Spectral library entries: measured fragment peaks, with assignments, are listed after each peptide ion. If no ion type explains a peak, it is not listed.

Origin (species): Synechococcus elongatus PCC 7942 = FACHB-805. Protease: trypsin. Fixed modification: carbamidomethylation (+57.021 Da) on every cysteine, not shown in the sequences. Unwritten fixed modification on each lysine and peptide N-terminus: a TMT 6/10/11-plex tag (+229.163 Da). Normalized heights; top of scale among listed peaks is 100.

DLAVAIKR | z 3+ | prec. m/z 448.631
112.09	8 imm R-NH3
158.09	7 y1-NH3
175.12	52 y1
230.17	100 whole tag
266.69	7 y2^2
345.20	24 b1
458.28	18 b2
500.35	26 y7^2
501.32	9 a3
515.35	16 y2-NH3
529.32	58 b3
628.39	31 b4
699.42	24 b5
699.47	14 y4-NH3
812.51	7 b6
Confidence: 99%

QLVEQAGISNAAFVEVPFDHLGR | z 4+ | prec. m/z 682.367
110.07	51 imm H
120.08	84 imm F
158.09	13 y1-NH3
175.12	43 y1
202.08	14 internal SN
229.12	14 internal VE
230.17	100 whole tag
273.12	23 internal SNA
358.23	31 b1
421.22	12 y7^2
471.31	55 b2
482.28	51 y4
570.38	58 b3
699.42	39 b4
827.49	17 b5
841.43	73 y7
898.52	13 b6
940.50	16 y8
955.54	29 b7
1069.54	26 y9
1168.61	18 y10
1315.68	18 y11
Confidence: 99%

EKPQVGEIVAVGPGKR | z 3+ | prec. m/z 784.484
175.12	38 y1
230.17	86 whole tag
331.22	13 a1
358.74	14 b2^2
359.21	14 b1
372.24	14 y5^2
457.30	11 y7^2
471.29	28 b4^2
506.83	21 y8^2
520.83	16 b5^2
613.86	75 b7^2
656.40	16 y11^2
670.40	37 b8^2
670.91	40 b8^2+i
716.47	23 b2
719.94	32 b9^2
726.45	23 y5-NH3
743.47	32 y5
755.45	47 b10^2
778.81	25 parent-NH3^3
818.49	20 y14^2
825.52	13 y6-NH3
842.54	16 y6
913.58	29 y7
1012.65	27 y8
1097.66	100 b6
1311.80	21 y11
1635.98	16 y14
Confidence: 99%